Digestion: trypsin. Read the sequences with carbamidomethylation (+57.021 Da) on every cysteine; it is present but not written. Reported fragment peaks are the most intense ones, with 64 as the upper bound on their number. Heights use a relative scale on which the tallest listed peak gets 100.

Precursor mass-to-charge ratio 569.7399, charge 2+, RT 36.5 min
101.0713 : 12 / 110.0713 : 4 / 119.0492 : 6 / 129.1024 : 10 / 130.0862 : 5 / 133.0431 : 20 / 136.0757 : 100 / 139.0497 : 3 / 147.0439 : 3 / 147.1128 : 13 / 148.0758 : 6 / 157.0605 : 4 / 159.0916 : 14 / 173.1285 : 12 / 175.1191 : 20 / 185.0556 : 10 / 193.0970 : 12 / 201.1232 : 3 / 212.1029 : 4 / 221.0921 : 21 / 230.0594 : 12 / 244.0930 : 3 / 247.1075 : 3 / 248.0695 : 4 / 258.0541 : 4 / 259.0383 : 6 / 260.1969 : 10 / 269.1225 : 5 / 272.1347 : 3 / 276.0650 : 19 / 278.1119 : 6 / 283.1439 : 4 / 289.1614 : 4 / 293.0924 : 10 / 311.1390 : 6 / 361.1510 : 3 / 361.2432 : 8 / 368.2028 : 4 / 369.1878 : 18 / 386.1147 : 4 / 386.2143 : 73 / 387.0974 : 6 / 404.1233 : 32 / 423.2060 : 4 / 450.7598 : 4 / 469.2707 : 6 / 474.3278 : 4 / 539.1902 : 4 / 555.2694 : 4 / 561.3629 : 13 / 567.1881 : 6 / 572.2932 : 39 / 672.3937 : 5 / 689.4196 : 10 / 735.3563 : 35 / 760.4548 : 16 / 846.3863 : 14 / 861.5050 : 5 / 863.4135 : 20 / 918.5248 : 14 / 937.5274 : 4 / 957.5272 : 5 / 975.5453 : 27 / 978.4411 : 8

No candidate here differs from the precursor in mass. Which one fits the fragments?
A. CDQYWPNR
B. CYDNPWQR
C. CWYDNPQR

(A)

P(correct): 99%
Annotated peaks: immonium Q 101.07, a1+ 133.04, immonium Y 136.08, immonium W 159.09, y1+ 175.12, internal PN 212.10, internal DQ 244.09, a2+ 248.07, b2-H2O+ 258.05, y2-NH3+ 272.13, b2+ 276.07, y2+ 289.16, y3-H2O+ 368.20, y3-NH3+ 369.19, b3-H2O+ 386.11, y3+ 386.21, b3-NH3+ 387.10, b3+ 404.12, a4+ 539.19, y4-NH3+ 555.27, b4+ 567.19, y4+ 572.29, y5+ 735.36, y6-NH3+ 846.39, y6+ 863.41, y7+ 978.44
Apparently also in the isolation window: YGGTAQSLTLK, 2+, precursor 569.81. Ions: y1+ 147.11, b2+ 221.09, y2+ 260.20, b3+ 278.11, y3+ 361.24, y4+ 474.33, y5+ 561.36, y6+ 689.42, y7+ 760.45, y8+ 861.51, y9+ 918.52, y10+ 975.55